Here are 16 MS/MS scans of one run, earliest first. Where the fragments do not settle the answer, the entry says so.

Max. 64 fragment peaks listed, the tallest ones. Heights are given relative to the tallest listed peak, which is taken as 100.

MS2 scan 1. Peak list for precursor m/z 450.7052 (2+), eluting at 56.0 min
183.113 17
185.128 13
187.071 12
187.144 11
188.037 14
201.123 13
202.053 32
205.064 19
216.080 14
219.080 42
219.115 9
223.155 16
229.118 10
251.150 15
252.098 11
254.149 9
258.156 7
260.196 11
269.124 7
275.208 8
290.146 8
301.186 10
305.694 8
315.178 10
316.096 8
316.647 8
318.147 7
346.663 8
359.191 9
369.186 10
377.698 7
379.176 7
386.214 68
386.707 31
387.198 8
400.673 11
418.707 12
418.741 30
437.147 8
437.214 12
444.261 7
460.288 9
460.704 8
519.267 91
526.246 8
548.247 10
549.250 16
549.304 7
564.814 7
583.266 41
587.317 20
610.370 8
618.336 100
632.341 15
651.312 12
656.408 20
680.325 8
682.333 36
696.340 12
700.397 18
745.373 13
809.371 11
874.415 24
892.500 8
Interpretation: AM[+15.9949]VGFGM[+15.9949]R
Match confidence: good
Intensity explained: 34%; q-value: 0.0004
Labelled peaks:
y6-CH4SO: 618.34
y5-CH4SO: 519.27
b2: 219.08
y5: 583.27
y6: 682.33
parent-CH4SO++: 418.71
y3-CH4SO: 315.18
b3-CH4SO: 254.15
y4: 526.25
y3: 379.18
y2-CH4SO: 258.16
b3: 318.15

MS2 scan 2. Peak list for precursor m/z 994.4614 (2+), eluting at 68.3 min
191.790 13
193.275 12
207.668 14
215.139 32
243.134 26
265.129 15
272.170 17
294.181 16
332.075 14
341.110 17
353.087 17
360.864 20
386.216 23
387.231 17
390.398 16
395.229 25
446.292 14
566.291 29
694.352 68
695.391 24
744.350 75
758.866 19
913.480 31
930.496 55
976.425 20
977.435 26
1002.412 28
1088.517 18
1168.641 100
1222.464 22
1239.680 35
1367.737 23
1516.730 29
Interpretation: IENDPSMLDKTPGNAEEK
Match confidence: tentative
Labelled peaks:
y7: 744.35
a2: 215.14
y14: 1516.73
b2: 243.13
y14++: 758.87
y10: 1088.52

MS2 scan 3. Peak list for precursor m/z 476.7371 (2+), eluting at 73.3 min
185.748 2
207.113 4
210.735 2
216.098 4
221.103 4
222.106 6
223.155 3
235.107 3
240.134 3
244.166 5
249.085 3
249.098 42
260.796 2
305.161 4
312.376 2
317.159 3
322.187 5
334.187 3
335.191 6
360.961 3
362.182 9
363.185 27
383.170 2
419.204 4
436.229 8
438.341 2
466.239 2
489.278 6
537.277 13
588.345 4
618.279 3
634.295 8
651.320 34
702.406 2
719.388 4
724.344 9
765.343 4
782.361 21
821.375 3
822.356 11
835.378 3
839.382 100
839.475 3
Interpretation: IGMNTNFR
Match confidence: firm
Intensity explained: 56%; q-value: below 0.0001
Labelled peaks:
y7: 839.38
y5: 651.32
y6: 782.36
y4: 537.28
y7-NH3: 822.36
y5-NH3: 634.30
y3: 436.23
y2: 322.19
internal NT: 216.10
y2-NH3: 305.16
y3-NH3: 419.20
y7-H2O: 821.38
y5-H2O++: 317.16
y6-NH3++: 383.17

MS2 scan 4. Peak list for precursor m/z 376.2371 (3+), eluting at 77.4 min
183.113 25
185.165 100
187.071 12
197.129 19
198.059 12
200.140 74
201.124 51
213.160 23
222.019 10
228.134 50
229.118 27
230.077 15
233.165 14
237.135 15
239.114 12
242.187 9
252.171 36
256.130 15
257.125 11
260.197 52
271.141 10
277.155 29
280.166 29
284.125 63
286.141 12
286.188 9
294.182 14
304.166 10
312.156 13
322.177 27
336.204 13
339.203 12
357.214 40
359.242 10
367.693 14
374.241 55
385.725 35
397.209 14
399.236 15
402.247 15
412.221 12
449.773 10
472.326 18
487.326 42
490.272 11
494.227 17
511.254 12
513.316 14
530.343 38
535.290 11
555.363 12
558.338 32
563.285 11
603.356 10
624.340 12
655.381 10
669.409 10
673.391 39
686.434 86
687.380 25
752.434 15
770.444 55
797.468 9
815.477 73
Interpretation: VIVEGVNIRK
Match confidence: good
Intensity explained: 29%; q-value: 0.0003
Labelled peaks:
a2: 185.17
y6: 686.43
y3-NH3++: 200.14
y7: 815.48
y4: 530.34
b2: 213.16
y7-H2O++: 399.24
y4-NH3: 513.32
internal VEG: 286.14
internal GVN: 271.14
y6-NH3: 669.41
y7-H2O: 797.47
y2-NH3: 286.19
Likely co-fragmented peptide: NIKPGELNLK [z=3] - b2 228.13, y2 260.20, y3 374.24, y4 487.33, y6 673.39, b7 752.43, y7 770.44

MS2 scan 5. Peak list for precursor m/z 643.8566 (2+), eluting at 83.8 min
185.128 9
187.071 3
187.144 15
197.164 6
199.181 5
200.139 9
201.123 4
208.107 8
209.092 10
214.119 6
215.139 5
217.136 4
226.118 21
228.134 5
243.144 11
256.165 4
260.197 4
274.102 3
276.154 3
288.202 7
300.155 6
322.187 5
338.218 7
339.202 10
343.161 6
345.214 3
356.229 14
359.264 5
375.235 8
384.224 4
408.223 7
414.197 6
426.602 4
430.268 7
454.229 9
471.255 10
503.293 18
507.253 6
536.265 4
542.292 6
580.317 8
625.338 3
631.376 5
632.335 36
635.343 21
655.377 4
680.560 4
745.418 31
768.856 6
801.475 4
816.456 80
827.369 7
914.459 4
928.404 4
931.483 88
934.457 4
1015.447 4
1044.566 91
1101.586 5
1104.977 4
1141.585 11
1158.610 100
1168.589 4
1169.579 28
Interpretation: KNLDAIEQSIR
Match confidence: firm
Intensity explained: 73%; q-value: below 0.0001
Labelled peaks:
y10: 1158.61
y9: 1044.57
y8: 931.48
y7: 816.46
y5: 632.34
y6: 745.42
b2-NH3: 226.12
parent-NH3++: 635.34
y4: 503.29
b3: 356.23
y10-NH3: 1141.59
b2: 243.14
b3-NH3: 339.20
b4: 471.26
internal NL-CO: 200.14
b4-NH3: 454.23
y3: 375.24
y2: 288.20
b3-H2O: 338.22
internal NLD: 343.16
b5: 542.29
internal NL: 228.13
b6: 655.38
internal SI: 201.12
y8-NH3: 914.46
internal DA: 187.07
Likely co-fragmented peptide: AIDNLQSGQVLK [z=2] - b2 185.13, y2 260.20, b3 300.16, y3 359.26, b4 414.20, y6 631.38, y10 1101.59

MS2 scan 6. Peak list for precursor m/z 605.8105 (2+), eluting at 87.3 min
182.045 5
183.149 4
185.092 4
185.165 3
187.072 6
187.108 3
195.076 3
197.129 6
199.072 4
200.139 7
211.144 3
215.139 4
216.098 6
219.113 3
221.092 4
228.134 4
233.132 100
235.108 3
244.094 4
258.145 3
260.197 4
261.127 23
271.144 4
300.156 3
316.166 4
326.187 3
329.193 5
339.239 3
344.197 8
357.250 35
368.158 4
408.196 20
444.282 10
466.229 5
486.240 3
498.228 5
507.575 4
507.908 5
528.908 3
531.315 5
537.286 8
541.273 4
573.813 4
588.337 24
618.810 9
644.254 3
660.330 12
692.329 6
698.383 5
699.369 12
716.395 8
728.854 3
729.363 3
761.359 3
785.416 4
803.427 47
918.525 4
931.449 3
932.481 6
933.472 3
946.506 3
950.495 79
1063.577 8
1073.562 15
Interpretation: M[+15.9949]IFSQGSSPLK
Match confidence: firm
Intensity explained: 71%; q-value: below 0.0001
Labelled peaks:
a2: 233.13
y9: 950.50
y8: 803.43
y3: 357.25
y6: 588.34
b2: 261.13
b3: 408.20
y7-NH3: 699.37
y4: 444.28
y10: 1063.58
y7: 716.40
b3-CH4SO: 344.20
y9-H2O: 932.48
internal SQ: 216.10
b2-CH4SO: 197.13
y5: 531.32
y7-H2O: 698.38
parent-CH4SO++: 573.81
y2: 260.20
internal PL-CO: 183.15
internal SP: 185.09
y8-H2O: 785.42
internal PL: 211.14
y9-NH3: 933.47
y3-H2O: 339.24
internal FS: 235.11

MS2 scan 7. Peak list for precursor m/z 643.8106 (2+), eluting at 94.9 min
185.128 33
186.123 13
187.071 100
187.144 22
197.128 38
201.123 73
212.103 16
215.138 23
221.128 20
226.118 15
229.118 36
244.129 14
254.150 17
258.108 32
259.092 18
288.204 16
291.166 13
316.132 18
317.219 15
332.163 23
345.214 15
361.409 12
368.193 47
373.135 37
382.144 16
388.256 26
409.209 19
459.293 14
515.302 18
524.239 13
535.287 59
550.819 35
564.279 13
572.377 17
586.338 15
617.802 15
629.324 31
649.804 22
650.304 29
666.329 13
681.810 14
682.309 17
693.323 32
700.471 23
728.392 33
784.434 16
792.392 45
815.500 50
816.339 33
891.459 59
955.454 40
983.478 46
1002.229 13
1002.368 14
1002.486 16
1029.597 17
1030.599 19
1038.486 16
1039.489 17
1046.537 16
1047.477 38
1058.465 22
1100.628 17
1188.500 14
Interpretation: ALM[+15.9949]YVEEM[+15.9949]LR
Match confidence: good
Intensity explained: 22%; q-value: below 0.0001
Labelled peaks:
y7-CH4SO: 891.46
y6: 792.39
y7: 955.45
y6-CH4SO: 728.39
b2: 185.13
y5: 693.32
y5-CH4SO: 629.32
b3: 332.16
y8-CH4SO isotope: 1039.49
y2: 288.20
y8-CH4SO: 1038.49
y4: 564.28
Likely co-fragmented peptide: DAADVDKLAAGLK [z=2] - b2 187.07, b3 258.11, y3 317.22, b4 373.14, y4 388.26, y5 459.29, y6 572.38, y7 700.47, y8 815.50, y10 1029.60, y11 1100.63

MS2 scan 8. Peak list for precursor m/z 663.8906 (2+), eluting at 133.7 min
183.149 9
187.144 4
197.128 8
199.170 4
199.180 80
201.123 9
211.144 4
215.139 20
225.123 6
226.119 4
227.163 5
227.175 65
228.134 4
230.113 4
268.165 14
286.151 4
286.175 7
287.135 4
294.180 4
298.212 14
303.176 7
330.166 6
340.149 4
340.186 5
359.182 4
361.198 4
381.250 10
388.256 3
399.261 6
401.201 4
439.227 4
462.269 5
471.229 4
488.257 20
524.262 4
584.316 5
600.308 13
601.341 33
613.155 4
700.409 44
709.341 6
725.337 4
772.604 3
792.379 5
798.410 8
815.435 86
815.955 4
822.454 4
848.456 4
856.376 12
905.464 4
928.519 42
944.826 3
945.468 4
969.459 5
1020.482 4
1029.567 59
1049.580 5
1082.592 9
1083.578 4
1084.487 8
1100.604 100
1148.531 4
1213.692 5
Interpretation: LLATLDVLNAQR
Match confidence: firm
Intensity explained: 79%; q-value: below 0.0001
Labelled peaks:
y10: 1100.60
y7: 815.44
a2: 199.18
b2: 227.18
y9: 1029.57
y6: 700.41
y8: 928.52
y5: 601.34
internal TL: 215.14
y4: 488.26
b3: 298.21
internal LAT-H2O: 268.17
b4-H2O: 381.25
y10-H2O: 1082.59
internal TL-H2O: 197.13
y7-NH3: 798.41
y2: 303.18
internal LAT: 286.18
internal TLD: 330.17
b4: 399.26
y11: 1213.69
y5-NH3: 584.32
internal TL-CO: 187.14
y10-NH3: 1083.58
y4-NH3: 471.23
internal LN: 228.13
internal ATLD: 401.20
y2-NH3: 286.15

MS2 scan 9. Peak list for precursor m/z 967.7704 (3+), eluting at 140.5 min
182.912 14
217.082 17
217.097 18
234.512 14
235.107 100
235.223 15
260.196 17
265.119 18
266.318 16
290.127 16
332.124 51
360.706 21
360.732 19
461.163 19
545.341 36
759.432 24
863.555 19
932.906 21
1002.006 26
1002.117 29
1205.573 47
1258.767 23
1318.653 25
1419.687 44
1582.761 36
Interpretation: DFSEYTFTQAEYTISDEDVDREIK
Match confidence: good
Intensity explained: 63%; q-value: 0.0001
Labelled peaks:
a2: 235.11
b3-H2O: 332.12
y10: 1205.57
y12: 1419.69
y4: 545.34
y13: 1582.76
y11: 1318.65
y6: 759.43
b4-H2O: 461.16
internal YT: 265.12
internal SE: 217.08
y2: 260.20

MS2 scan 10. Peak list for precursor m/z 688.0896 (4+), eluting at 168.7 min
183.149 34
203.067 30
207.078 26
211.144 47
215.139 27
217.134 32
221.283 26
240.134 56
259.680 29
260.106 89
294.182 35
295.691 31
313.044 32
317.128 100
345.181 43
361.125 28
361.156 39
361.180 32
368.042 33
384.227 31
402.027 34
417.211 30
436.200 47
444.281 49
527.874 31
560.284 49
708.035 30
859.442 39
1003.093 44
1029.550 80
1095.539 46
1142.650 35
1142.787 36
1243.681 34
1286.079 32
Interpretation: MQGFPGSGISDDDAKTIGIWLHEKF
Match confidence: good
Intensity explained: 33%; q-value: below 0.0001
Labelled peaks:
b3: 317.13
b2: 260.11
y8: 1029.55
y4: 560.28
b21++: 1095.54
y6: 859.44
y2: 294.18
y10: 1243.68

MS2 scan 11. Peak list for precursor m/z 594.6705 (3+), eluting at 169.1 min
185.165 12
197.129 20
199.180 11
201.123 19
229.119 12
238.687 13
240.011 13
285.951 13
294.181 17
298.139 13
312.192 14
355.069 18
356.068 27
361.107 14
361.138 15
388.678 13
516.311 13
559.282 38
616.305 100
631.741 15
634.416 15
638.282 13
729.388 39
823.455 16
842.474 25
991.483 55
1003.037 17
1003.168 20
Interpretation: LDSITPLTVLLGPNGSGK
Match confidence: good
Intensity explained: 48%; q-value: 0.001
Labelled peaks:
y7: 616.31
y8: 729.39
y6: 559.28
y9: 842.47
a2: 201.12
internal ITP-H2O: 294.18
b8-H2O: 823.46
internal ITP: 312.19
b3-H2O: 298.14
b2: 229.12

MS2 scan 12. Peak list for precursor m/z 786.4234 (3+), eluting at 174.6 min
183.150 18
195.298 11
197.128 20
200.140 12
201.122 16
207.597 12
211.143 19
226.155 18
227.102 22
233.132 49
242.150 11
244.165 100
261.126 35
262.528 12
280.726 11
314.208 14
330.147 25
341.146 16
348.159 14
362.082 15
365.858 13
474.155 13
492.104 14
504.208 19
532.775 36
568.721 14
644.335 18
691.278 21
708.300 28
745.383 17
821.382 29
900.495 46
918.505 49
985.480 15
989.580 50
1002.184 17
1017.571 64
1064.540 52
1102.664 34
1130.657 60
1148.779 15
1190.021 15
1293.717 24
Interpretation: LDRVLFSSVLYPENYGFIPK
Match confidence: good
Intensity explained: 61%; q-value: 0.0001
Labelled peaks:
y2: 244.17
b9: 1017.57
b10: 1130.66
y9: 1064.54
a9: 989.58
b8: 918.51
b8-H2O: 900.50
y9++: 532.78
a10: 1102.66
internal PENYGF: 708.30
b11: 1293.72
internal PE: 227.10
internal IP: 211.14
internal YPEN: 504.21
y2-H2O: 226.16
internal IP-CO: 183.15
a2: 201.12
internal PEN: 341.15

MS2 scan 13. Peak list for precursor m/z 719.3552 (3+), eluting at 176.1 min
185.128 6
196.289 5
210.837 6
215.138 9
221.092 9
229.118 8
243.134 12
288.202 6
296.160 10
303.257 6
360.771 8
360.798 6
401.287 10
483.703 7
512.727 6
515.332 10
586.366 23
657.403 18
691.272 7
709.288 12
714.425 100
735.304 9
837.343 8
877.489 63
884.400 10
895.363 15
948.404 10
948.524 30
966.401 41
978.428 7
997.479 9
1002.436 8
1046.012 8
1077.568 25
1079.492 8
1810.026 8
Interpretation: FGEM[+15.9949]EVWALEAYGAANILR
Match confidence: firm
Intensity explained: 76%; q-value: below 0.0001
Labelled peaks:
y7: 714.43
y8: 877.49
b8: 966.40
y9: 948.52
y10: 1077.57
y5: 586.37
y6: 657.40
b7: 895.36
b6: 709.29
internal LE: 243.13
y3: 401.29
y4: 515.33
internal LE-CO: 215.14
internal YG: 221.09
b9: 1079.49
internal EV: 229.12
b6-H2O: 691.27
internal AL: 185.13
y2: 288.20

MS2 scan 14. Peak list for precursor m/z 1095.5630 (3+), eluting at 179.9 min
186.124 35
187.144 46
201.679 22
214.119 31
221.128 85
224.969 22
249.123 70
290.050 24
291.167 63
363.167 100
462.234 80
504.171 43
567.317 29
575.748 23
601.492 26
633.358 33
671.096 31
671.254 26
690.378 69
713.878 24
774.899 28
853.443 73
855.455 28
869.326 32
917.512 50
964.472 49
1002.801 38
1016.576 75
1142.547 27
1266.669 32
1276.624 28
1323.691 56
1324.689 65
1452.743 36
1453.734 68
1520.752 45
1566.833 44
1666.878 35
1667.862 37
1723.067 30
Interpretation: TFNVVKDLVWDSDVTIEGATLQYGKDVSGK
Match confidence: good
Intensity explained: 63%; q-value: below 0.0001
Labelled peaks:
b3: 363.17
a2: 221.13
b4: 462.23
b9: 1016.58
y8: 853.44
b2: 249.12
y7: 690.38
y13 isotope: 1324.69
y3: 291.17
y13: 1323.69
b8: 917.51
y9-NH3: 964.47
internal WDSD: 504.17
y14: 1452.74
y2-H2O: 186.12
y16: 1666.88
y6: 633.36
y12: 1266.67
internal NV: 214.12
y15-NH3++: 774.90

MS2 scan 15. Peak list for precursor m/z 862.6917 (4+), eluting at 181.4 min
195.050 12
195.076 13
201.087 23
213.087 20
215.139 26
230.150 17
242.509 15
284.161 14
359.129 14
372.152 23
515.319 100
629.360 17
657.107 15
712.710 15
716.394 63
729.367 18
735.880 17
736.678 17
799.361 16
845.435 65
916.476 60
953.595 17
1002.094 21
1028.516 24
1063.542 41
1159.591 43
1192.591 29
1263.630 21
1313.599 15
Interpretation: TKLGNSETQSIVETIVNEQLAEFAESNPGTLK
Match confidence: good
Intensity explained: 69%; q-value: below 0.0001
Labelled peaks:
y5: 515.32
y8: 845.44
y7: 716.39
y9: 916.48
b11: 1159.59
y10: 1063.54
y11: 1192.59
internal TI: 215.14
internal AE: 201.09
internal NEQ: 372.15
y12: 1263.63
b2: 230.15
y6: 629.36
b14-H2O++: 735.88

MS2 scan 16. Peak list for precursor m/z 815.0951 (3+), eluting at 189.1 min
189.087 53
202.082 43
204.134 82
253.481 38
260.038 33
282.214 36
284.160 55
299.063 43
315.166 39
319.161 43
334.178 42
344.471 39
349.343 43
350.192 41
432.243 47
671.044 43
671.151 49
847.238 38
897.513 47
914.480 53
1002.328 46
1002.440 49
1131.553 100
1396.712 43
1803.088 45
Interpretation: STLSNIIYGLLHPDSGTIEIDGK
Match confidence: good
Intensity explained: 43%; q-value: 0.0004
Labelled peaks:
y11: 1131.55
y2: 204.13
b3-H2O: 284.16
y17++: 914.48
b2: 189.09
y4: 432.24
y3: 319.16
internal IYG: 334.18
internal LSN: 315.17

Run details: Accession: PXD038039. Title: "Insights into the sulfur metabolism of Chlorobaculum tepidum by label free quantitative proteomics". Organism: Chlorobaculum tepidum TLS. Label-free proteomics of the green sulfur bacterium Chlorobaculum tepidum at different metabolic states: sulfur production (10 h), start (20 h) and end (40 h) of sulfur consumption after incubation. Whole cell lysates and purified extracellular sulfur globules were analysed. Conditions of this sample: material: whole cell lysate; time: 40 hours post incubation. Digest: trypsin. Ion dissociation was performed by HCD.